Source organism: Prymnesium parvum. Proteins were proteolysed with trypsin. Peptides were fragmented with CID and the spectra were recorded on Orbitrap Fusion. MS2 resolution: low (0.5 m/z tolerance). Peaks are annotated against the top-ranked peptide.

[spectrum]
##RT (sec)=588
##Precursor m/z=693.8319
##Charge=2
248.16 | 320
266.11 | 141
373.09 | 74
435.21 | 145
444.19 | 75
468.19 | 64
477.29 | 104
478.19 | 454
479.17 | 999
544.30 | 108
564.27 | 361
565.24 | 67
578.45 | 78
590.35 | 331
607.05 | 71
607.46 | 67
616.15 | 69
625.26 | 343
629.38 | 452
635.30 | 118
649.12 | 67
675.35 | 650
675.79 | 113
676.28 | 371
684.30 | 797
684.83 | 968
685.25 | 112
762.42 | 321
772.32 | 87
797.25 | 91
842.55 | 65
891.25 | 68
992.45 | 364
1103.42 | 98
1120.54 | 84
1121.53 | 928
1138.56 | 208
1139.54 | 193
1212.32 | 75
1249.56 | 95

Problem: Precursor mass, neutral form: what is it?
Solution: 1385.649 Da, the result of (m/z minus 1.00728) times 2.

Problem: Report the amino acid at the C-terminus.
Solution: That is arginine (R).

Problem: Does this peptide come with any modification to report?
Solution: Nope.

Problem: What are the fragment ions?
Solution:
| m/z | ion |
|---|---|
| 477.29 | y5 |
| 590.35 | y6 +L |
| 762.42 | y8 +GD |
| 992.45 | y10 +TE |
| 1121.53 | y11 +E |
| 1249.56 | y12 +K |
| 266.11 | b2 +HK |
| 625.26 | b5 +ETE |
| 797.25 | b7 +GD |
| 1103.42 | y11-H2O |
| 248.16 | b2-H2O |
| 478.19 | b4-H2O |
| 479.17 | b4-NH3 |
| 468.19 | a4 |
| 684.83 | precursor-H2O++ |

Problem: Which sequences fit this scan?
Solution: HKETEGDLSGSAR (very high)

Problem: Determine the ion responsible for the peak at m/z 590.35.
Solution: The annotation at m/z 590.35 is y6, which stands for the last 6 residues (LSGSAR), charge 1+.

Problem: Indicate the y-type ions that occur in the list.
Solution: y5, y6, y8, y10, y11 and y12.

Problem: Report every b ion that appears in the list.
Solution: b2, b5 and b7.

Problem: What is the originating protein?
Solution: BRK domain-containing protein (AB1Y20_013409, A0AB34IFQ7), residues 816 to 828.